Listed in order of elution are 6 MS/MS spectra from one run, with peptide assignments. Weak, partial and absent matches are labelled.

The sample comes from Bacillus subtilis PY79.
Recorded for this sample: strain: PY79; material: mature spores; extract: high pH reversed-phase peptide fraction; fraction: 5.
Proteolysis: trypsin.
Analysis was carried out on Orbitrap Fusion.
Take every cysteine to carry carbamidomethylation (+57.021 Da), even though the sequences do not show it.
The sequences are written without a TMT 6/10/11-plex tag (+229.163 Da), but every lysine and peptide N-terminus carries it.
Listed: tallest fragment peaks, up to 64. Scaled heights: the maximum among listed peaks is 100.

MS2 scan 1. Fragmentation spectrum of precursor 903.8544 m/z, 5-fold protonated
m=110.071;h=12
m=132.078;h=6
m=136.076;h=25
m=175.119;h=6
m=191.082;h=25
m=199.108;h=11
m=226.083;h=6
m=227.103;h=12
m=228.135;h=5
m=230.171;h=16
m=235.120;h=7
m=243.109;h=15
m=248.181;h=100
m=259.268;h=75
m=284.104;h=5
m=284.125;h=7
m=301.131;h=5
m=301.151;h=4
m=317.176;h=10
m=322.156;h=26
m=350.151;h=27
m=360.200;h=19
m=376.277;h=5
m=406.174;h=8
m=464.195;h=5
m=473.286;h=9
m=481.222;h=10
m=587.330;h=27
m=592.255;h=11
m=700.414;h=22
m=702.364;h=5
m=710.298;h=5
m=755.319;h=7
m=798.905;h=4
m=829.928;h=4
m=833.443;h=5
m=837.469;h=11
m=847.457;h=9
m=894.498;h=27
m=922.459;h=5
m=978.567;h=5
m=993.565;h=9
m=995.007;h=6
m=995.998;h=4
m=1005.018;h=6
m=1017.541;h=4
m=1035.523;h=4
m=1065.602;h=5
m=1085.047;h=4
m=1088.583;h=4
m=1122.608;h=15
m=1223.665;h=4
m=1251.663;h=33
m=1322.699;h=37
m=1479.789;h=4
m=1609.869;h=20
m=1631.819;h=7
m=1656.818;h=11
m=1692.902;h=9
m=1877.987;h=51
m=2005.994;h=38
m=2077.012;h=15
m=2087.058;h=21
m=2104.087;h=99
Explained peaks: y1 +R 175.119 | y4 +GAG 360.200 | y5 +I 473.286 | y6 +N 587.330 | y7 +L 700.414 | y8 +H 837.469 | y9 +G 894.498 | y10 +V 993.565 | y11 +E 1122.608 | immonium H 110.071 | immonium Y 136.076 | tag ion 230.171
Peptide call: YWN[+0.9840]KYPHQTLTASGEAVGLPEGQM[+15.9949]GNSEVGHLNIGAGR isolated at M+1 (20%); alternatively YWN[+0.9840]KYPHQTLTASGEAVGLPEGQM[+15.9949]GN[+0.9840]SEVGHLNIGAGR (10%); alternatively YWN[+0.9840]KYPHQ[+0.9840]TLTASGEAVGLPEGQM[+15.9949]GNSEVGHLNIGAGR (10%); alternatively YWN[+0.9840]KYPHQTLTASGEAVGLPEGQ[+0.9840]M[+15.9949]GNSEVGHLNIGAGR (5%); alternatively none of these (55%)

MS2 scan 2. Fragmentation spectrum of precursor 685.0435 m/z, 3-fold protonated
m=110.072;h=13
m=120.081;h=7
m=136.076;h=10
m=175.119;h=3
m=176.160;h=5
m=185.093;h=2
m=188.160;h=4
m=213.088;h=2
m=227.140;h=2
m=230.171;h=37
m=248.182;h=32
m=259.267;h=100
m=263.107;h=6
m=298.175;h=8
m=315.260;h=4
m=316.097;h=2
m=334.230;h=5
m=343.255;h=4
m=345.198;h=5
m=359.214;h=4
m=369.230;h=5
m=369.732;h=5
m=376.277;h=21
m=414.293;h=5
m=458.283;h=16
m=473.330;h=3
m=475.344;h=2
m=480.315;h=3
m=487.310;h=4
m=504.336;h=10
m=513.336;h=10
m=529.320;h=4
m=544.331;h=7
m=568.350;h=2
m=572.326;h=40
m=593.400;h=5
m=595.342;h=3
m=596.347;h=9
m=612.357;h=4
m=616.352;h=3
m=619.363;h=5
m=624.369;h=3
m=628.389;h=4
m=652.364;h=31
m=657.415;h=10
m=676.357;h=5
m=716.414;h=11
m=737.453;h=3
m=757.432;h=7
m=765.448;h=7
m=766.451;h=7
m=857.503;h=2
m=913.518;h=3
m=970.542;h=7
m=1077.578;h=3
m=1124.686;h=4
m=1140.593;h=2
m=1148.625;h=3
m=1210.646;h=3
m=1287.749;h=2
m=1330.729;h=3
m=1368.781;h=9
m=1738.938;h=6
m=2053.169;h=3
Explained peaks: y1 +K 376.277 | y2 +Q 504.336 | y3 +D 619.363 | y4 +P 716.414 | b1 +L 343.255 | b2 +D 458.283 | b3 +H 595.342 | b3 2+ 298.175 | b4 +G 652.364 | b5 +I 765.448 | y2-NH3 487.310 | a1 315.260 | a4 624.369 | a5 737.453 | immonium H 110.072 | immonium F 120.081 | immonium Y 136.076 | tag ion 230.171 | b3 isotope 596.347 | b5 isotope 766.451
Peptide call: LDHGIFGYTTPDQK isolated at M+3 (99%)

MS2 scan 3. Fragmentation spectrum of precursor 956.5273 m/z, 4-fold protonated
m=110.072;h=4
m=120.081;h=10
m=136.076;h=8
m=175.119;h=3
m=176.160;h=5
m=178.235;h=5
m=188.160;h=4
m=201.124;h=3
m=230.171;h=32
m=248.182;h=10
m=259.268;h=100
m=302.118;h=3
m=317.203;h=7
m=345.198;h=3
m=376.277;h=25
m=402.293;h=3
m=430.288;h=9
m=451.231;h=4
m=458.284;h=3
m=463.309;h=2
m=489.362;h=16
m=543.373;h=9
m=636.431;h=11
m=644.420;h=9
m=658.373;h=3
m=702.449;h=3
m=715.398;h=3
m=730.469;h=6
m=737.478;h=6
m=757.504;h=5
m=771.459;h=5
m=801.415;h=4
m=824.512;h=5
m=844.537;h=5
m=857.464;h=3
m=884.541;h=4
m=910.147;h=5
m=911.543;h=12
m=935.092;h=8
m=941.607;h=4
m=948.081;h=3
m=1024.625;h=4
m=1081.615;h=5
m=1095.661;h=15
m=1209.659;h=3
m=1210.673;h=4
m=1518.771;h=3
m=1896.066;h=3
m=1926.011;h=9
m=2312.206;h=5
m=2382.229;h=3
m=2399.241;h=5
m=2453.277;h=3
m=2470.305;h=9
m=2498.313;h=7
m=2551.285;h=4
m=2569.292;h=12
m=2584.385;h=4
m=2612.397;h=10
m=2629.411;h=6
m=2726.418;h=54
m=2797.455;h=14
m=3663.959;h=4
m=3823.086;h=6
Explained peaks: y1 +K 376.277 | y2 +L 489.362 | y3 +F 636.431 | y4 +T 737.478 | y5 +S 824.512 | y6 +S 911.543 | y7 +I 1024.625 | y8 +A 1095.661 | y15 1896.066 | b1 +S 317.203 | b2 +L 430.288 | b3 +L 543.373 | b4 +T 644.420 | b5 +L 757.504 | b6 +S 844.537 | b9 +YSD 1209.659 | b13 1926.011 | b16 +RTE 2312.206 | b17 +S 2399.241 | b18 +V 2498.313 | b20 +LN[+0.9840] 2726.418 | b21 +A 2797.455 | b17-NH3 2382.229 | a2 402.293 | a18 2470.305 | internal-LS 201.124 | immonium F 120.081 | immonium Y 136.076 | tag ion 230.171 | b9 isotope 1210.673
Peptide call: SLLTLSYSDEDKDRTESVLN[+0.9840]AISSTFLK isolated at M+2 (80%); alternatively SLLTLSYSDEDKDRTESVLNAISSTFLK isolated at M+3 (5%)

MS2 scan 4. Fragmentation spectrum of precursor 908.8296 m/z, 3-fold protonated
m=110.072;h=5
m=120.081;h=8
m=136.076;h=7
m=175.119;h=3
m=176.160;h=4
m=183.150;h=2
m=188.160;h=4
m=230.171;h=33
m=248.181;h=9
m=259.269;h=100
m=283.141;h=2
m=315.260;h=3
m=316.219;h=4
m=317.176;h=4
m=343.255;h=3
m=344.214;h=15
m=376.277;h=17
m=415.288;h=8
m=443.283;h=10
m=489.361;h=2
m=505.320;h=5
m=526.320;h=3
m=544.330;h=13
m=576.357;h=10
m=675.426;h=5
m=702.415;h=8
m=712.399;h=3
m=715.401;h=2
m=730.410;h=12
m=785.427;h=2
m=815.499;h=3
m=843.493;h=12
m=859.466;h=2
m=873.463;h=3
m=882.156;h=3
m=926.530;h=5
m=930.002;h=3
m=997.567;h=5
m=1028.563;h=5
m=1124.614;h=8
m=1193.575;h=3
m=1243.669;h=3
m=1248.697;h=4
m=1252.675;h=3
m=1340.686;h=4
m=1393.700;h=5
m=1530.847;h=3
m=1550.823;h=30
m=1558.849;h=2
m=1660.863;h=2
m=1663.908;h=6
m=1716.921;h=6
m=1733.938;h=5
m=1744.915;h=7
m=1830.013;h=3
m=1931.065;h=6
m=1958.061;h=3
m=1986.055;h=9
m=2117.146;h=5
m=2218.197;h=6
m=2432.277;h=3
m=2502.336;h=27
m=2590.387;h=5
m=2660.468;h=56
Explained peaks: y1 +K 376.277 | y2 +E 505.320 | y3 +A 576.357 | y4 +V 675.426 | y8 1124.614 | y10 +SE 1340.686 | y12 +PI 1550.823 | y13 +L 1663.908 | b1 +N 344.214 | b2 +V 443.283 | b3 +T 544.330 | b4 +W 730.410 | b5 +L 843.493 | y14-NH3 2+ 859.466 | y16-CH4SO 1931.065 | y17-CH4SO 2117.146 | y18-CH4SO 2218.197 | b3-H2O 526.320 | b4-H2O 712.399 | b6-CH4SO 926.530 | b7-CH4SO 997.567 | b14-CH4SO 1744.915 | b16-CH4SO 1986.055 | a1 316.219 | a2 415.288 | a4 702.415 | a5 815.499 | tag ion 230.171
Peptide call: NVTWLM[+15.9949]ALPISEGELQVAEK with a sodium ion in place of a proton (+21.982 Da) (unlocalised) (90%)

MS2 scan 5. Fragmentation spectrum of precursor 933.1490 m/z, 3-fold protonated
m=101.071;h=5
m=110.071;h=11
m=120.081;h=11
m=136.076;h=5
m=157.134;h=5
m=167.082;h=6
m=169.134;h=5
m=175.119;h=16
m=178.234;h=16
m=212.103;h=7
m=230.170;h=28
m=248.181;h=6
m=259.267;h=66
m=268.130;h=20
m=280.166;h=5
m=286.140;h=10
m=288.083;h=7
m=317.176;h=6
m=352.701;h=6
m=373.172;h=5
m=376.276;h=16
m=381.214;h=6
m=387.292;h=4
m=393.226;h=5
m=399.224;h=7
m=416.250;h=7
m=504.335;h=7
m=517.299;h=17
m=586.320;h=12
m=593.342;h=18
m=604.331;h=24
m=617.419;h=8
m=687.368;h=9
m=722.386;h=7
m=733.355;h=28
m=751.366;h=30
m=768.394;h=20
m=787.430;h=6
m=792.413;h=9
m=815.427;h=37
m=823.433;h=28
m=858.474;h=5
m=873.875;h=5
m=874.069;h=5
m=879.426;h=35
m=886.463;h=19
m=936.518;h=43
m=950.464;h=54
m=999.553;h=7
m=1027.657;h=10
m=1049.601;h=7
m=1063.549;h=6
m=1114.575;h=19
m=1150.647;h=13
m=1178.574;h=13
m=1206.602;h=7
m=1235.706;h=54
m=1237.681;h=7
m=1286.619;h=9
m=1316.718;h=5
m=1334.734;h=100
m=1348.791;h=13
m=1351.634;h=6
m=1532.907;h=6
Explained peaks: y1 +R 175.119 | y3 +FA 393.226 | y5 +SL 593.342 | y6 +E 722.386 | y7 +T 823.433 | y8 +I 936.518 | y9 +I 1049.601 | y10 +T 1150.647 | y11 +S 1237.681 | y12 +P 1334.734 | b1 +W 416.250 | b2 +T 517.299 | b3 +S 604.331 | b4 +M[+15.9949] 751.366 | b5 +Q 879.426 | b6 +A 950.464 | b7 +I 1063.549 | b8 +D 1178.574 | y12-H2O 1316.718 | b3-H2O 586.320 | b4-CH4SO 687.368 | b4-H2O 733.355 | b5-CH4SO 815.427 | b6-CH4SO 886.463 | b7-CH4SO 999.553 | b8-CH4SO 1114.575 | b10-CH4SO 1286.619 | internal-N[+0.9840]GI 286.140 | internal-DN[+0.9840]G 288.083 | internal-IPST 399.224 | immonium Q 101.071 | immonium F 120.081 | tag ion 230.170
Peptide call: WTSM[+15.9949]QAIDN[+0.9840]GIPSTIITESLFAR (80%); alternatively WTSM[+15.9949]QAIDNGIPSTIITESLFAR isolated at M+1 (10%)

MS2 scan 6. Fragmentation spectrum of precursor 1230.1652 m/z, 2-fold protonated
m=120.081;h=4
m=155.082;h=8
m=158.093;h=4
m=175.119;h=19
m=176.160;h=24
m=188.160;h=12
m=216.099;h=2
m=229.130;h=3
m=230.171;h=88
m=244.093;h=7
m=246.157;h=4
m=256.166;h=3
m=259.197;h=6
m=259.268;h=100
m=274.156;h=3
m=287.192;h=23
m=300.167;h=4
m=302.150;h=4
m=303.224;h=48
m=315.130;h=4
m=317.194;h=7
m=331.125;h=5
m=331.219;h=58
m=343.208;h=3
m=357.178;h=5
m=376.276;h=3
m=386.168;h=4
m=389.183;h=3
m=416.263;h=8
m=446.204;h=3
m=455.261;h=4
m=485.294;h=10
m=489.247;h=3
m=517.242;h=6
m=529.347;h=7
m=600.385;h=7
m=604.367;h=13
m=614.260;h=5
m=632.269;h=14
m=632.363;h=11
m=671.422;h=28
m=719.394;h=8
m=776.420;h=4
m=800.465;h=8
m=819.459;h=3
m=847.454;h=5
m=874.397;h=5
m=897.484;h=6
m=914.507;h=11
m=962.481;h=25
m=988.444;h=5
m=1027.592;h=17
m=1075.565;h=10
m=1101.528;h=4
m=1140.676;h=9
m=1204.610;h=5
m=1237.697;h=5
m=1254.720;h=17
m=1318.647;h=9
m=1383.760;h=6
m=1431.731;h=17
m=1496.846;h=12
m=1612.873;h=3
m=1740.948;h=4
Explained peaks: y1 +R 175.119 | y2 +A 246.157 | y3 +A 317.194 | y4 +V 416.263 | y5 +L 529.347 | y6 +A 600.385 | y7 +A 671.422 | y8 +E 800.465 | y9 +N 914.507 | y10 +L 1027.592 | y11 +L 1140.676 | y12 +N 1254.720 | y13 +E 1383.760 | y14 +L 1496.846 | b1 +T 331.219 | b3 +PG 485.294 | b4 +F 632.363 | b5 +S 719.394 | b6 +G 776.420 | b7 +A 847.454 | b8 +D 962.481 | b9 +L 1075.565 | b10 +E 1204.610 | b11 +N 1318.647 | b12 +L 1431.731 | y1-NH3 158.093 | y2-NH3 229.130 | y3-NH3 300.167 | y9-NH3 897.484 | y12-NH3 1237.697 | a1 303.224 | a4 604.367 | a7 819.459 | internal-PG 155.082 | internal-SGA 216.099 | internal-EN 244.093 | internal-AAL 256.166 | internal-PGF 302.150 | internal-NEA 315.130 | internal-SGAD 331.125 | internal-LEN 357.178 | internal-NEAA 386.168 | internal-PGFS 389.183 | internal-PGFSG 446.204 | internal-NLLN 455.261 | internal-PGFSGA 517.242 | immonium F 120.081 | tag ion 230.171
Peptide call: TPGFSGADLENLLNEAALVAAR isolated at M+1 (99%)